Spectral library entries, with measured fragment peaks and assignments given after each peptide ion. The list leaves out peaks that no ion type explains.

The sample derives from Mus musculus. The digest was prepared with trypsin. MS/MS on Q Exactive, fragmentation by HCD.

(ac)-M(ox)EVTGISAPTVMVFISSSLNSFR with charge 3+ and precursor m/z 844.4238
175.118 = 32.9 [y1]
190.052 = 95.7 [b1]
319.093 = 54.1 [b2]
390.168 = 25.6 [a3]
418.166 = 47.4 [b3]
429.212 = 13.9 [internal PTVM]
558.222 = 35.8 [b5-H2O]
723.384 = 15.0 [y6]
810.410 = 43.3 [y7]
897.435 = 100.0 [y8]
1010.522 = 31.0 [y9]
1157.587 = 82.8 [y10]
1256.655 = 41.7 [y11]
1387.700 = 32.5 [y12]
1684.856 = 33.7 [y15]
ID confidence: almost certain